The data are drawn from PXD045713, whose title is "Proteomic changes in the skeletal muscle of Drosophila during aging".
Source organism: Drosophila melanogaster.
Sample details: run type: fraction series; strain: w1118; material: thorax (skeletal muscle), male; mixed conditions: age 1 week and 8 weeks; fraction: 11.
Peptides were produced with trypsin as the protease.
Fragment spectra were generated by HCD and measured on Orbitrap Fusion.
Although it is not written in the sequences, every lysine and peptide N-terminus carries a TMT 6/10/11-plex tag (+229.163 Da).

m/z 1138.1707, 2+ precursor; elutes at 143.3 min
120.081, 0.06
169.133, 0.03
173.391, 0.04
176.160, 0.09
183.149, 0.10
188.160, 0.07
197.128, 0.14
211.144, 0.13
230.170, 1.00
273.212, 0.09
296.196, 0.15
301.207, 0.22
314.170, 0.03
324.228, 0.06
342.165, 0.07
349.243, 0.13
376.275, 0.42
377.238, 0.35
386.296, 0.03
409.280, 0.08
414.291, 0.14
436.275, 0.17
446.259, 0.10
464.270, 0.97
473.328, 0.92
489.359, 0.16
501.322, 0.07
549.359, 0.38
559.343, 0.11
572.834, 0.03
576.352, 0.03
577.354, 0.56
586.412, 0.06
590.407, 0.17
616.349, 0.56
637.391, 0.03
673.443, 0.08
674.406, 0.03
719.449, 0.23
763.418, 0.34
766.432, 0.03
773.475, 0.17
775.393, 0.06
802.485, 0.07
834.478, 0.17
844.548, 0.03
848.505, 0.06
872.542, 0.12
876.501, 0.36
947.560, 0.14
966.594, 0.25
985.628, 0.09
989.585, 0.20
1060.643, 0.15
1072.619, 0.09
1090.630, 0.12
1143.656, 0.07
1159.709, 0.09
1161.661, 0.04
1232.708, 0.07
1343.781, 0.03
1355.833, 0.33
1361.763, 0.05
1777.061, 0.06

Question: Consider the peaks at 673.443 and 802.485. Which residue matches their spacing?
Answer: The residue mass of glutamate (E) is 129.043, which matches the gap of 129.042.

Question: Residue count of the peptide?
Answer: 17 residues long.

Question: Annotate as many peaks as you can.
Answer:
376.275  y1
473.328  y2
586.412  y3
673.443  y4
802.485  y5
301.207  b1
414.291  b2
501.322  b3
616.349  b4
763.418  b5
876.501  b6
989.585  b7
1090.630  b8
1161.661  b9
1232.708  b10
1072.619  b8-H2O
1143.656  b9-H2O
273.212  a1
386.296  a2
848.505  a6
120.081  imm. F
230.170  intact tag

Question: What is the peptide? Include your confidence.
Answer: AISDFLLTAAQLESLPK (near certain)